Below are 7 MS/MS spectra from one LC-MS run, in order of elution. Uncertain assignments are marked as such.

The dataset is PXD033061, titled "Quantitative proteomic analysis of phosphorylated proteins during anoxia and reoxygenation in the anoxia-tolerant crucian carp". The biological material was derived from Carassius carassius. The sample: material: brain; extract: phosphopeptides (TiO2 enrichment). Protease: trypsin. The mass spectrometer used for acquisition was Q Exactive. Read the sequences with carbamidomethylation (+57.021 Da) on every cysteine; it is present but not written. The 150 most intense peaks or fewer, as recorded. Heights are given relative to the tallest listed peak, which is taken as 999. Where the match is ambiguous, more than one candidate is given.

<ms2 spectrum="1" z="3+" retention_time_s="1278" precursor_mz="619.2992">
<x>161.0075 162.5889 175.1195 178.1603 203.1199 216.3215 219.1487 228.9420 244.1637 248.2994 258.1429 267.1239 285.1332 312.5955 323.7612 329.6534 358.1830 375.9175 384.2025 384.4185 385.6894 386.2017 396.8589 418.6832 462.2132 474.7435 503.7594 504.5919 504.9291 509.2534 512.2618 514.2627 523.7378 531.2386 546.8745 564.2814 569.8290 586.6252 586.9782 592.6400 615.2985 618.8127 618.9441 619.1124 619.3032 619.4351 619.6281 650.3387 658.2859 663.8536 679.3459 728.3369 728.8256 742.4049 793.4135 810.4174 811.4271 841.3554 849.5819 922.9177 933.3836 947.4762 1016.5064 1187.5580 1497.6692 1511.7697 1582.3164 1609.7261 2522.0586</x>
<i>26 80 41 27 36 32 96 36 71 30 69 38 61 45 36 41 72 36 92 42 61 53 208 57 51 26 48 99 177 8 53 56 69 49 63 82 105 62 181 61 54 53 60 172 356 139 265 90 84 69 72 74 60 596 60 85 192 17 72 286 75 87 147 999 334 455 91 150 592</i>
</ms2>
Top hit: VFHQQAVHS[+79.9663]PLEQQK (confidence 0.90)
Mods: phosphorylation on S9
Mass error: -1.1 ppm
Share of listed intensity explained: 28%
Measured neutral mass: 1854.876 Da
Fragment assignments: 742.4049 y6 | 523.7378 y8²⁺ | 1609.7261 y13 | 384.2025 b3 | 512.2618 b4 | 810.4174 b7 | 947.4762 b8 | 258.1429 y2-NH3 | 386.2017 y3-NH3 | 514.2627 y4-H2O | 811.4271 y7-H3PO4 | 474.7435 y8-H3PO4²⁺ | 728.3369 y12-NH3²⁺ | 1511.7697 y13-H3PO4 | 793.4135 b7-NH3 | 1016.5064 b9-H3PO4 | 219.1487 a2

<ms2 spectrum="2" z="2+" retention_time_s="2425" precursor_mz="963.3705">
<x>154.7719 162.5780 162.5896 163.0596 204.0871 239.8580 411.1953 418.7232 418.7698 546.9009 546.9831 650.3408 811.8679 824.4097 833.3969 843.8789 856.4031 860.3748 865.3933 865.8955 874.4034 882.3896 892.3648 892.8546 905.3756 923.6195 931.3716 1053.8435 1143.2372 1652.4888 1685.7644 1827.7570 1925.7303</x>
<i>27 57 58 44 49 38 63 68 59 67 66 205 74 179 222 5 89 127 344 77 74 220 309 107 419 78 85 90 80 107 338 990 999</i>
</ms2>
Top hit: unknown
Measured neutral mass: 1924.726 Da

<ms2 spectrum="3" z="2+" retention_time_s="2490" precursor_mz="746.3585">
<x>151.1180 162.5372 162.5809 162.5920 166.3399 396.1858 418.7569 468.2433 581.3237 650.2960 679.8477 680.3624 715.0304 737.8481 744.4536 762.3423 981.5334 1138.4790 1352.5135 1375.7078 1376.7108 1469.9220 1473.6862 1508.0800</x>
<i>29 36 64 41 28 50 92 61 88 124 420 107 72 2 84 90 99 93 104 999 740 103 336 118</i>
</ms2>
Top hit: QSS[+79.9663]KDSVVLTGYK (confidence 0.40); else QS[+79.9663]SKDSVVLTGYK (confidence 0.35); else QSSKDS[+79.9663]VVLTGYK (confidence 0.10); else another sequence or form (confidence 0.15)
Measured neutral mass: 1490.702 Da
Fragment assignments, taking the likeliest candidate: 468.2433 y4 | 581.3237 y5 | 981.5334 y9 | 737.8481 precursor-NH3²⁺

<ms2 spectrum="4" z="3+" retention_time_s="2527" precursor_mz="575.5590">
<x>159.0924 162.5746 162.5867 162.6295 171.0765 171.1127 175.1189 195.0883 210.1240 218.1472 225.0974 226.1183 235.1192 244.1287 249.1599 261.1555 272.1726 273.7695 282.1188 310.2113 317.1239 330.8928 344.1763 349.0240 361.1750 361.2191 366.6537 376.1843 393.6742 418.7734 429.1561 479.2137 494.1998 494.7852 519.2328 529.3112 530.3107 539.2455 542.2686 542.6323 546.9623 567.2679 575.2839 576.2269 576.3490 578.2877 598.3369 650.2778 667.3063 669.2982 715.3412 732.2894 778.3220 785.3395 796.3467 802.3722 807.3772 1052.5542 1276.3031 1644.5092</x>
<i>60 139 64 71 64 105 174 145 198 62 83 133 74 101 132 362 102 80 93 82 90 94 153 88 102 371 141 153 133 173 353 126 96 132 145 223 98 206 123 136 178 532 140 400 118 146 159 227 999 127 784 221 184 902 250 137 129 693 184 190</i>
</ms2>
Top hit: SHGM[+15.9949]FS[+79.9663]SVEGAYDNK (confidence 0.55); else SHGM[+15.9949]FSS[+79.9663]VEGAYDNK (confidence 0.45)
Measured neutral mass: 1723.655 Da
Fragment assignments, taking the likeliest candidate: 261.1555 y2 | 376.1843 y3 | 539.2455 y4 | 667.3063 y6 | 796.3467 y7 | 225.0974 b2 | 282.1188 b3 | 429.1561 b4 | 244.1287 y2-NH3 | 650.2778 y6-NH3 | 732.2894 b7-H3PO4

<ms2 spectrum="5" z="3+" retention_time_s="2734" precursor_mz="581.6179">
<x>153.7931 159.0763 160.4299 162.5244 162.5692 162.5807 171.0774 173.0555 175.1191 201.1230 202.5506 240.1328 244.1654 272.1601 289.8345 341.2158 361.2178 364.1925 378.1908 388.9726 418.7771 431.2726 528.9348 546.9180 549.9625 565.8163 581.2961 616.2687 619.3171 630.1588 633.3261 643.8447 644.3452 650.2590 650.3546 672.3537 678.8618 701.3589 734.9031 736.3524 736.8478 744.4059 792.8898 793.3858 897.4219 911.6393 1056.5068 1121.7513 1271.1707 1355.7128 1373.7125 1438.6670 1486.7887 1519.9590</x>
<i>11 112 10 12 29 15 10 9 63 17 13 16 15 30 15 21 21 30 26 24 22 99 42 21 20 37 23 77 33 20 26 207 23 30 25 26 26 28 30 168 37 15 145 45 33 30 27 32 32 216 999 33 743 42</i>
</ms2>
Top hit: SALSS[+79.9663]SLRDLSDAGKR (confidence 0.40); else SALSSS[+79.9663]LRDLSDAGKR (confidence 0.25); else another sequence or form (confidence 0.35)
Measured neutral mass: 1741.832 Da
Fragment assignments, taking the likeliest candidate: 175.1191 y1 | 431.2726 y4 | 633.3261 y6 | 565.8163 y10²⁺ | 736.3524 y13²⁺ | 792.8898 y14²⁺ | 159.0763 b2 | 272.1601 b3 | 643.8447 y12-H3PO4²⁺ | 1373.7125 y13-H3PO4 | 1486.7887 y14-H3PO4 | 244.1654 a3 | 201.1230 int LS | 644.3452 y12-H3PO4²⁺+i | 736.8478 y13²⁺+i | 793.3858 y14²⁺+i

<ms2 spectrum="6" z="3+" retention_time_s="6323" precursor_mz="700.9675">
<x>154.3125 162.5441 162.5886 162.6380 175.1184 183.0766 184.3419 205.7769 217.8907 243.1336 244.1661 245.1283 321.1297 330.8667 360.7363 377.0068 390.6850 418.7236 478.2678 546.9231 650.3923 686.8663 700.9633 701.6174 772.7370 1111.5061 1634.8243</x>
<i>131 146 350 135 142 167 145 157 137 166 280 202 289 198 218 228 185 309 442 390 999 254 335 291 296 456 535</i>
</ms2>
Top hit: not identified
Measured neutral mass: 2099.881 Da

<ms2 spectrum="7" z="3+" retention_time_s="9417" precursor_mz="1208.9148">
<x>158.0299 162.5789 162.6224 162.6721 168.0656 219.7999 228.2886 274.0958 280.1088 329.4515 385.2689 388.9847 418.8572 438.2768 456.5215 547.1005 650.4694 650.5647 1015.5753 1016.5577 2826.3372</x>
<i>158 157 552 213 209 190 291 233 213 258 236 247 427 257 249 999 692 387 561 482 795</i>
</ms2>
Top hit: no confident match
Measured neutral mass: 3623.723 Da